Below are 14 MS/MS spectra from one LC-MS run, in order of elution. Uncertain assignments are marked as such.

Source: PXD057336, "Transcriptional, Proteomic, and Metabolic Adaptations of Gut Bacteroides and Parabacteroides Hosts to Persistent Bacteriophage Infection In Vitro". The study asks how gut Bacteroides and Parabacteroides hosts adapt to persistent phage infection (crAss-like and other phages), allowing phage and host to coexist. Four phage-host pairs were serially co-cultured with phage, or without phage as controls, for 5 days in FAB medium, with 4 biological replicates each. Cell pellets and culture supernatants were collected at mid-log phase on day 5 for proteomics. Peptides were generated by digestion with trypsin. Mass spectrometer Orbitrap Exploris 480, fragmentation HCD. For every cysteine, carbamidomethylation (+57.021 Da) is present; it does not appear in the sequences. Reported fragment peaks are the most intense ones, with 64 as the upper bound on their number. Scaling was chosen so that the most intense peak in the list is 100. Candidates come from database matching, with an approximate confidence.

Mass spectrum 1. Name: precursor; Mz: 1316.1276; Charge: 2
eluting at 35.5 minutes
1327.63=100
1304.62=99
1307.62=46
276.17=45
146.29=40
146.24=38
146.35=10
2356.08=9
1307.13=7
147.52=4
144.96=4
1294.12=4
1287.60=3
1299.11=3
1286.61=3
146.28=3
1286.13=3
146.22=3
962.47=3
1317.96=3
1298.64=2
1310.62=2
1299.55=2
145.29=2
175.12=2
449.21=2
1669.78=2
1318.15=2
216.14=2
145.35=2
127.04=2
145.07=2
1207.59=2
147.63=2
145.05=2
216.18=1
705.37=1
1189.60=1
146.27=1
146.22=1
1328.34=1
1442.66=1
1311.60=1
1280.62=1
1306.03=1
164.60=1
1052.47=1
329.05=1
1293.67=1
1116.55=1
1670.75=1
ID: YREQKQELNDPNQQAAAQQDTR
Est. probability: 0.90
Residues the ladder does not order: Y1-E3, Q4-K5, Q6-E7, L8-N9, P11-D20
Identified fragments:
y12 1327.63
b10 1304.62
precursor-NH3^2+ 1307.62
y2 276.17
b20 2356.08
precursor-H2O^2+ 1307.13
b10-NH3 1287.60
b10-H2O 1286.61
b7 962.47
y1 175.12
b3 449.21
y15 1669.78
b5 705.37
b9 1189.60
y13 1442.66

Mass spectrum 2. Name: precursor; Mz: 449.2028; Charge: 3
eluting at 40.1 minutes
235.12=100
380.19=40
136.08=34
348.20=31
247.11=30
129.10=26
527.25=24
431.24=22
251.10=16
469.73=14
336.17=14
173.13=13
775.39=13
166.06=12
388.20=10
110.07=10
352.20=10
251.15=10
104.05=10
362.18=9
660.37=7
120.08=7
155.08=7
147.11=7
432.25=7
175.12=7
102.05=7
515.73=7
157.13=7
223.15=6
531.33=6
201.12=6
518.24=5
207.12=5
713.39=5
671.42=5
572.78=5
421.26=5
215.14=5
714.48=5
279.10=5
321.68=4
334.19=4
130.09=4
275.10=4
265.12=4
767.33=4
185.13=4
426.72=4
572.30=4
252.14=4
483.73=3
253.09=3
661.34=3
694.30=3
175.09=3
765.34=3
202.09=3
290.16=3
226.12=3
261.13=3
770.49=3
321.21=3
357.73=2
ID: EYDYDEVKER
Est. probability: 0.99
Residues the ladder does not order: E1-Y2, K8-E9
Identified fragments:
immonium Y 136.08
y8^2+ 527.25
y7^2+ 469.73
y6 775.39
y6^2+ 388.20
y5 660.37
y3 432.25
y1 175.12
a1 102.05
y4 531.33
y8-H2O^2+ 518.24
y5-H2O^2+ 321.68
b2-H2O 275.10
a2 265.12

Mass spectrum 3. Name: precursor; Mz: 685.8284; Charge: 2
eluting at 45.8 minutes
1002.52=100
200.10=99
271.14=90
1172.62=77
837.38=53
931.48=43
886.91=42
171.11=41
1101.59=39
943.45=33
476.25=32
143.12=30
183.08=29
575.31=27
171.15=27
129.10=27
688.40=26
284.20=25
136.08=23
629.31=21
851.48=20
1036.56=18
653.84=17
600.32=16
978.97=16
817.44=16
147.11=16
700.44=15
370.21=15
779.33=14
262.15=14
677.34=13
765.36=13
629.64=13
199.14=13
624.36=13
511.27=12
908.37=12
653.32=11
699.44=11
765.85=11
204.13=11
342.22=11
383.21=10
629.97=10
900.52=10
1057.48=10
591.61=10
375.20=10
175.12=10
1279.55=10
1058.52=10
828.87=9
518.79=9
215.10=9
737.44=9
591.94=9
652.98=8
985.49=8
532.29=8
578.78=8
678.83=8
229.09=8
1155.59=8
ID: GQELTTTYDTGGK
Est. probability: 0.50
Runners-up: other (0.50)
Identified fragments:
y9 943.45
y1-H2O 129.10
immonium Y 136.08
y1 147.11
y2 204.13

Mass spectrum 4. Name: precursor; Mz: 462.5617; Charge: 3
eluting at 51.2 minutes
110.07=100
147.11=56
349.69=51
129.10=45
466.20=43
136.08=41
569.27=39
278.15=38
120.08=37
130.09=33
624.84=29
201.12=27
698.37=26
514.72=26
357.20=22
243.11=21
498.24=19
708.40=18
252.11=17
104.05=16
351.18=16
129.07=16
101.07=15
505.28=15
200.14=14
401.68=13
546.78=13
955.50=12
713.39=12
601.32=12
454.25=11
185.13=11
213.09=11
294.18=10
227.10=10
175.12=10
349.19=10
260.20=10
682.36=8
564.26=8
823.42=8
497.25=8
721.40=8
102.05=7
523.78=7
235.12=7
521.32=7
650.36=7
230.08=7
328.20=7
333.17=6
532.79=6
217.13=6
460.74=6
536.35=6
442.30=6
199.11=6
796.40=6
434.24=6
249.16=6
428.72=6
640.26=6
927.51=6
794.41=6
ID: HNVDPDGDYLIK
Est. probability: 0.99
Residues the ladder does not order: H1-N2, G7-D8, Y9-L10
Identified fragments:
immonium H 110.07
y1 147.11
y1-H2O 129.10
b4 466.20
immonium Y 136.08
y1-NH3 130.09
y6 708.40
b2 252.11
b3 351.18
y2 260.20
y7 823.42
b3-H2O 333.17
y8^2+ 460.74
y4 536.35
Probably co-isolated: GANIAGFM[Oxidation]K, charge 2, m/z 462.73; its peaks: b2 129.07, b3 243.11, y4 498.24, y5 569.27, y6 682.36, y7 796.40

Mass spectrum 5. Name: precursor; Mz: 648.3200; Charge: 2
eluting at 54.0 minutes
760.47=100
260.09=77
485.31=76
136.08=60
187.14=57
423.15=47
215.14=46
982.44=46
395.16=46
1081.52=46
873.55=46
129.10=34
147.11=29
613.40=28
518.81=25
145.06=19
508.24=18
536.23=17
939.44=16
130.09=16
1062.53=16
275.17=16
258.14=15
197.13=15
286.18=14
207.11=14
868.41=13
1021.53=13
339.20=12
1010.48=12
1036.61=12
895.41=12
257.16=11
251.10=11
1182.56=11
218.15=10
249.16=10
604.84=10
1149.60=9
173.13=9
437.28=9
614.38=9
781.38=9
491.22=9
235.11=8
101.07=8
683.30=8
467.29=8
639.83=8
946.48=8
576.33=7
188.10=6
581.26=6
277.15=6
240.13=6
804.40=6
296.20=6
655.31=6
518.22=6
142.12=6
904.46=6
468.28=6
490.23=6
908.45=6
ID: LTVSDEYNGVKA
Est. probability: 0.75
Runners-up: LTVSDEYNVGKA (0.15)
These differ by one swap of neighbours.
Identified fragments (best match):
immonium Y 136.08
a2 187.14
b2 215.14
y9 982.44
y10 1081.52
b2-H2O 197.13
y8 895.41
y11 1182.56
y2 218.15
b3-H2O 296.20
Probably co-isolated: SGDYIFKPIQK, charge 2, m/z 648.35; its peaks: b2 145.06, y1 147.11, b3 260.09, y2 275.17, b4 423.15, y4 485.31, b5 536.23, y5 613.40, b6 683.30, y6 760.47, y7 873.55, b8 908.45, b9 1021.53, y8 1036.61, b10 1149.60

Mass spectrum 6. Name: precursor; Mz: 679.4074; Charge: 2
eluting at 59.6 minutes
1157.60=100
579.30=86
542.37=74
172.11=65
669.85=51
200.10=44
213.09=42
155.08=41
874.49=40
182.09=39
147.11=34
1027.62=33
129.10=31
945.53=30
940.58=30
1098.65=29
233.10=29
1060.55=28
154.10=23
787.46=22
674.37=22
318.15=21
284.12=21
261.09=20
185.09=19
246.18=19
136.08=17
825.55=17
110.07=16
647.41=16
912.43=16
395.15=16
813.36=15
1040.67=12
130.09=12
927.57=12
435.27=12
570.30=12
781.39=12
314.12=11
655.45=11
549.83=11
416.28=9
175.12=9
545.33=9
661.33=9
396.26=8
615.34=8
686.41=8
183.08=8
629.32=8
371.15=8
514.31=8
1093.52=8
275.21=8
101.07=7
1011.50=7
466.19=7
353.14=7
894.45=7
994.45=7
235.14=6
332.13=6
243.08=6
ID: M[Oxidation]GIIIKPLVTEK
Est. probability: 0.80
Runners-up: M[Oxidation]GIIIKPIVTEK (0.10)
The sequence fits with Ile and with Leu.
Identified fragments (best match):
y1 147.11
y1-H2O 129.10
b3 318.15
precursor-CH4SO^2+ 647.41
y9 1040.67
y1-NH3 130.09
y6 686.41
Probably co-isolated: QAPDASLEEAVVK, charge 2, m/z 678.85; its peaks: b2 200.10, y2 246.18, y4 416.28, y5 545.33, y6 674.37, y7 787.46, y8 874.49, y9 945.53, y10 1060.55, y11 1157.60

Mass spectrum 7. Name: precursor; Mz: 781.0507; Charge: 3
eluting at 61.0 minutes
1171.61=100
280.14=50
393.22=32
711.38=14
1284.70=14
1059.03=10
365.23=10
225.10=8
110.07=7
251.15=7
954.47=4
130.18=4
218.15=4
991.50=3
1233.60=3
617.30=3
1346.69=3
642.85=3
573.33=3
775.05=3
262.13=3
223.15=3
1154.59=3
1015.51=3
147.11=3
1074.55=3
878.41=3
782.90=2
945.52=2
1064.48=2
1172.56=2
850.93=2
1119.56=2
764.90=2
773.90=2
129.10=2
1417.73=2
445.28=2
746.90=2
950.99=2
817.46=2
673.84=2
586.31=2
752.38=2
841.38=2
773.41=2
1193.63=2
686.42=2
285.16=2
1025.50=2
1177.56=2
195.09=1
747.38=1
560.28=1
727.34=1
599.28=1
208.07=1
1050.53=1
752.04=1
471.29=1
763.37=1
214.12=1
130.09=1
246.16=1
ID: SHSESIWVETERPISVEEAR
Est. probability: 0.90
Residues the ladder does not order: S5-I6, W7-E18, A19-R20
Identified fragments:
y18^2+ 1059.03
b2 225.10
immonium H 110.07
precursor-H2O^3+ 775.05
y17^2+ 1015.51
y14^2+ 850.93
y16^2+ 950.99
y19^3+ isotope 752.38
y19^3+ 752.04
y2 246.16

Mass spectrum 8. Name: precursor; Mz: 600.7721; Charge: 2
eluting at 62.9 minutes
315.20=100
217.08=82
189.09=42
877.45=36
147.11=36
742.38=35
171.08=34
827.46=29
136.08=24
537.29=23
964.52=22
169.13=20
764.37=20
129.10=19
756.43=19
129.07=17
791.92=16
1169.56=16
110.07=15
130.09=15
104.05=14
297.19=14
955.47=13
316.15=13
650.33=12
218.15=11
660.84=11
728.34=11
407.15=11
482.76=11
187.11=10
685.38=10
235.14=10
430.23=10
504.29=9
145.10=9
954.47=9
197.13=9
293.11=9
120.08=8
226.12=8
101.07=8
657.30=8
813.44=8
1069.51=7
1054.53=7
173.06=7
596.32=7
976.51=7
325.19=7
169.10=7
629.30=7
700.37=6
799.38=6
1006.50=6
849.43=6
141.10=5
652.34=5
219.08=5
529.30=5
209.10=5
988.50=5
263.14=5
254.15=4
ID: MDGGTLANYMK
Est. probability: 0.90
Residues the ladder does not order: G3-M10
Identified fragments:
y1 147.11
immonium Y 136.08
y1-H2O 129.10
y1-NH3 130.09
immonium M 104.05
y9 954.47
y10 1069.51
a2 219.08
Probably co-isolated: TDVYENLHAAGVVDPAK, charge 3, m/z 600.30; its peaks: b2 217.08, y2 218.15, y3 315.20, b3 316.15, y4 430.23, y5 529.30, y7 685.38, y8 756.43, y9 827.46, y10 964.52

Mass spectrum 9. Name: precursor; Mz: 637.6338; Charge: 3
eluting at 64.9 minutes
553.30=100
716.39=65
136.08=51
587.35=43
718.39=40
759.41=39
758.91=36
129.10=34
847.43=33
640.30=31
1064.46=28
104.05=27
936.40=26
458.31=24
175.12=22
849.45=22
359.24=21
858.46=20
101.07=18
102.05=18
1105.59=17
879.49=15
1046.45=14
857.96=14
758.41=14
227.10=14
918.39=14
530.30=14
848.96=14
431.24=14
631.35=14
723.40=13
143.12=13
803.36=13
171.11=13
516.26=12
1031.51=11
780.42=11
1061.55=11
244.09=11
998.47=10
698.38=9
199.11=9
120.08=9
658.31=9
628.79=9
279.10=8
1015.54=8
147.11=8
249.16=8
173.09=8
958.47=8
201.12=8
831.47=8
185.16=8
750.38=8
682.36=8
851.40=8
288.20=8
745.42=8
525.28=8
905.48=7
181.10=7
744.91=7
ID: ETGRVDYDQMEEVALR
Est. probability: 0.99
Residues the ladder does not order: E1-D6, Y7-D8
Identified fragments:
y6 716.39
immonium Y 136.08
y5 587.35
y7 847.43
b6-H2O 640.30
b9 1064.46
immonium M 104.05
b8 936.40
y4 458.31
y1 175.12
y3 359.24
immonium Q 101.07
a1 102.05
b9-H2O 1046.45
b8-H2O 918.39
VA-CO internal 143.12
b7-H2O 803.36
VA internal 171.11
DQ internal 244.09
y6-H2O 698.38
b6 658.31
DY internal 279.10
y2 288.20
b5-H2O 525.28

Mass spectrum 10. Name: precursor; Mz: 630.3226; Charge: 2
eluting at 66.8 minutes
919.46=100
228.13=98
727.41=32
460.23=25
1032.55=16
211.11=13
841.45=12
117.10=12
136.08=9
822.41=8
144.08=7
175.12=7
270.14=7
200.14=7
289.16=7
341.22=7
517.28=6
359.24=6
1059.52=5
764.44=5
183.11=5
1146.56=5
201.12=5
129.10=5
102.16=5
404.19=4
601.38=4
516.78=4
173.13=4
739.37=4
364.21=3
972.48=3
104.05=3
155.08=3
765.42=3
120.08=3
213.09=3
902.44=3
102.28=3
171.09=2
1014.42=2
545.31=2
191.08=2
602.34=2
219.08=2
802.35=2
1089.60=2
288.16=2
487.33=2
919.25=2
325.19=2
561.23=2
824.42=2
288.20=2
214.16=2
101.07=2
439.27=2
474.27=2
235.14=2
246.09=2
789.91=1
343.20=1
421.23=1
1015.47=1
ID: LSSMNPLLDGGR
Est. probability: 0.99
Residues the ladder does not order: P6-L7
Identified fragments:
y7 727.41
y8 841.45
y1 175.12
b3-H2O 270.14
y3 289.16
y5 517.28
y10 1059.52
b2-H2O 183.11
y11 1146.56
b2 201.12
y4 404.19
a2 173.13
y7^2+ 364.21
y9 972.48
immonium M 104.05
b3 288.16
NPL internal 325.19
y8-NH3 824.42
y8^2+ 421.23
Probably co-isolated: VQIPGYQDALR, charge 2, m/z 630.34; its peaks: b2 228.13, y2 288.20, b3 341.22, y3 359.24, y4 474.27, y7 822.41, y8 919.46, y9 1032.55

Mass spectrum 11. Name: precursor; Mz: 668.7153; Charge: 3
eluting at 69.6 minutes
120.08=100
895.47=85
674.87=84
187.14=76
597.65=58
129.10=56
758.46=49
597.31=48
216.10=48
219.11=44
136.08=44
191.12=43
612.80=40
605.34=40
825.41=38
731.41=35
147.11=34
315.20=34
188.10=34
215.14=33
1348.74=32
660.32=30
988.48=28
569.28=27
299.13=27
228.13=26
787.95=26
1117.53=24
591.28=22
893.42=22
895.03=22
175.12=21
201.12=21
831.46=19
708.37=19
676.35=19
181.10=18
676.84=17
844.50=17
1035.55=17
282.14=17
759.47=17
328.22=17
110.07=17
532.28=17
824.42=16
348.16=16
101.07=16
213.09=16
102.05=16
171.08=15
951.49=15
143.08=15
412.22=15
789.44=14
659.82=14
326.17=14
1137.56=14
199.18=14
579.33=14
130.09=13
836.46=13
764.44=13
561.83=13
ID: NTTIIIPEHNIPAFKPAK
Est. probability: 0.99
Residues the ladder does not order: N1-T2, P7-E8, H9-I11, P12-K15, P16-A17
Identified fragments:
immonium F 120.08
y12^2+ 674.87
y1-H2O 129.10
y7 758.46
b2 216.10
y13^2+ 731.41
y1 147.11
y3 315.20
a2 188.10
y12 1348.74
b3-H2O 299.13
y14^2+ 787.95
PEHNI internal 591.28
y2-NH3 201.12
y15^2+ 844.50
TII internal 328.22
immonium H 110.07
immonium E 102.05
b4-H2O 412.22
y1-NH3 130.09
b15-H2O^2+ 836.46
y10^2+ 561.83

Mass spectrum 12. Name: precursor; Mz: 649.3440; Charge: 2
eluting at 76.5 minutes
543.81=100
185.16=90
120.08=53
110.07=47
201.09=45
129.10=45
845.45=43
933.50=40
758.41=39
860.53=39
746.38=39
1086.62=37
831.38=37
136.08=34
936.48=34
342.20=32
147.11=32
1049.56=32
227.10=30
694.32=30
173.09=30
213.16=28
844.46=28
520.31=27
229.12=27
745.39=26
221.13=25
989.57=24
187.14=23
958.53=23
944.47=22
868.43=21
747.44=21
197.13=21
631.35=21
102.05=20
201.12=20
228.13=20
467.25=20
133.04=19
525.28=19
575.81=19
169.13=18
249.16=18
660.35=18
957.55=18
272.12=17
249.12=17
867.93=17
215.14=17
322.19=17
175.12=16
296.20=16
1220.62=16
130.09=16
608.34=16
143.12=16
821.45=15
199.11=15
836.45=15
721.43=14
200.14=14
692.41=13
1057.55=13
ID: FTLDELKEFR
Est. probability: 0.90
Residues the ladder does not order: L6-E8
Identified fragments:
immonium F 120.08
y7 936.48
y8 1049.56
a2 221.13
immonium E 102.05
y8^2+ 525.28
y9^2+ 575.81
b2 249.12
y2 322.19
y1 175.12
y6 821.45
y5 692.41
Probably co-isolated: VINLDKDSEPDIYNAIK, charge 3, m/z 649.68; its peaks: y1 147.11, b2 213.16, y5 608.34, y6 721.43, y7 836.45, y8 933.50

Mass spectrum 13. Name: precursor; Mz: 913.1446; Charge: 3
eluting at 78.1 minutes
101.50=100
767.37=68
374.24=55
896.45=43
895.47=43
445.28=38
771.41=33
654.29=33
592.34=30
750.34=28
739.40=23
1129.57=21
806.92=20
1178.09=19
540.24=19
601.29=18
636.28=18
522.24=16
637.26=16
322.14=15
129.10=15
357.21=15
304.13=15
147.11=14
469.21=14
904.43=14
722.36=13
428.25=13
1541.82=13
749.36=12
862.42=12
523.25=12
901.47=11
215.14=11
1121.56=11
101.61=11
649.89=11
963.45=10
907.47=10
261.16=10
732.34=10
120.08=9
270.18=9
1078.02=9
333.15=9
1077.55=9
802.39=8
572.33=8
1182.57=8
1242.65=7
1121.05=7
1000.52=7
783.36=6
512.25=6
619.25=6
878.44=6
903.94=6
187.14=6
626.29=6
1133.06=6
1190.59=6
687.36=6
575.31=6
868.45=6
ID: VGLINSGGESHGESDLRDAVVTAVINK
Est. probability: 0.90
Residues the ladder does not order: V1-L3, G7-D15, L16-A23
Identified fragments:
y3 374.24
b10-H2O 896.45
y23^2+ 1178.09
a2 129.10
y3-NH3 357.21
y1 147.11
LINS internal 428.25
y22^2+ isotope 1121.56
y12^2+ 649.89
precursor-NH3^3+ 907.47
y2 261.16
b3 270.18
y21^2+ 1077.55
y22^2+ 1121.05
b23^2+ 1133.06

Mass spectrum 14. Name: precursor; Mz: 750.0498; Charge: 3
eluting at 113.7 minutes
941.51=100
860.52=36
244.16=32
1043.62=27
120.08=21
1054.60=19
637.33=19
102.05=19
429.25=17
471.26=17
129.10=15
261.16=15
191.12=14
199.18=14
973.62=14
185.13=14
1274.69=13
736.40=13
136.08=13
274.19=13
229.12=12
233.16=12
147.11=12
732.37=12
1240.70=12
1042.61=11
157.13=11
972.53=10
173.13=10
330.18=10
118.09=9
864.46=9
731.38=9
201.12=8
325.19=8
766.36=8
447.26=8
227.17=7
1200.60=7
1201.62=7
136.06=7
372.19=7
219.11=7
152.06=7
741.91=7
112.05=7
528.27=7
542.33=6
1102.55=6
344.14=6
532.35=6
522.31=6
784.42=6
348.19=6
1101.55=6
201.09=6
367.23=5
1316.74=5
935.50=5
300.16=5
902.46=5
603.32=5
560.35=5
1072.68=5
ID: [Gln->pyro-Glu]-QFILENNKETLAQVFTDVR
Est. probability: 0.90
Residues the ladder does not order: Q1-I3, L4-T10, F15-D17, V18-R19
Identified fragments:
immonium F 120.08
y5 637.33
immonium E 102.05
y6 736.40
y2 274.19
y7 864.46
b10 1200.60
b3 372.19
y8 935.50